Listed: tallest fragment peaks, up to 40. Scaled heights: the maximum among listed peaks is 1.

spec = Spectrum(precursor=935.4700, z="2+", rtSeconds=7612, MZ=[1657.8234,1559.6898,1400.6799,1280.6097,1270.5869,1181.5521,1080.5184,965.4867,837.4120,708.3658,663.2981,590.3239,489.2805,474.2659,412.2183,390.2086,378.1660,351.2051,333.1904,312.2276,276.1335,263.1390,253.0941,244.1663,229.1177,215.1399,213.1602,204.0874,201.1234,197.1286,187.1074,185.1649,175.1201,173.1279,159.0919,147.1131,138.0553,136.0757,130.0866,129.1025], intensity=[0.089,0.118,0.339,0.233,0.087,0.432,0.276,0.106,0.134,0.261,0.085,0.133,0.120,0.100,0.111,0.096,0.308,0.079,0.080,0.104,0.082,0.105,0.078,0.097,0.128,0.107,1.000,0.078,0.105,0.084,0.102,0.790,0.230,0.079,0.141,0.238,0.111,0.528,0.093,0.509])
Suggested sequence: IVVYDVTDQESFNNVK
Estimated confidence: 0.99
Mods: none
Formula: C83H128N20O29
Protein's organism: Homo sapiens
Order taken from the database: I1-V2, Y4-D5, T7-D8, S11-F12, N13-V15
Interpreted peaks: b2 (213.1602), a2 (185.1649), immonium Y (136.0757), y1-H2O (129.1025), y10 (1181.5521), internal-VYD (378.1660), y6 (708.3658), y1 (147.1131), y11 (1280.6097), y7 (837.4120), b5 (590.3239), y8 (965.4867), internal-VY (263.1390), internal-VT (201.1234), b3 (312.2276), y4 (474.2659), y1-NH3 (130.0866), internal-VT-CO (173.1279)

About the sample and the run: Derived from Homo sapiens. Sample details: material: colon mucosa biopsy (sigmoid); clinical group: ulcerative colitis (non-inflamed tissue); method: nanoLC C18, Q Exactive Plus, positive DDA, label-free. Fragmented by HCD.